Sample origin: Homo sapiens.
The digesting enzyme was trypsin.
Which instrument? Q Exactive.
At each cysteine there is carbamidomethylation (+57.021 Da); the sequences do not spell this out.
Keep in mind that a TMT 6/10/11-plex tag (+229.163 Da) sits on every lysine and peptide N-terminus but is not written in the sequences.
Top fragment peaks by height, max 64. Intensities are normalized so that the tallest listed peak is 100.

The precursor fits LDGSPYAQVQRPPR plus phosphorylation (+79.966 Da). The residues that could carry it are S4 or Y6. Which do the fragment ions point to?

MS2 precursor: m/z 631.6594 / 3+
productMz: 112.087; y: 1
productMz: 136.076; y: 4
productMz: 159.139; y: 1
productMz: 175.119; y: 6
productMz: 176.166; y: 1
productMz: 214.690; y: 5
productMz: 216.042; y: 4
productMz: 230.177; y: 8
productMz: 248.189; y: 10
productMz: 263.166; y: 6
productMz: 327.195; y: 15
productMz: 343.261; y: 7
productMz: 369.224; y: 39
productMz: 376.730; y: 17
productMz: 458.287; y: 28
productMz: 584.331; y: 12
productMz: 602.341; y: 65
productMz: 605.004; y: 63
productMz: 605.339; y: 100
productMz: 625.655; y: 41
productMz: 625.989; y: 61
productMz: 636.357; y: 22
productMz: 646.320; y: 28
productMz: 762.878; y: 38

The ion evidence from b4 at 602.341 and y10(2+) at 646.320 matches a modified Y6 and not a modification on S4. The modification is assigned to Y6: LDGSPY(+79.97)AQVQRPPR.

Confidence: 0.99
Interpreted peaks: 112.087 [Imm-R-NH3], 136.076 [Imm-Y], 175.119 [y1], 216.042 [Imm-Y(ph)], 263.166 [y4(2+)], 327.195 [y5(2+)], 369.224 [y3], 376.730 [y6(2+)], 458.287 [b2], 584.331 [b4-H2O], 602.341 [b4], 625.655 [parent-H2O(3+)], 625.989 [parent-NH3(3+)], 636.357 [y5-NH3], 646.320 [y10(2+)], 762.878 [b11(2+)]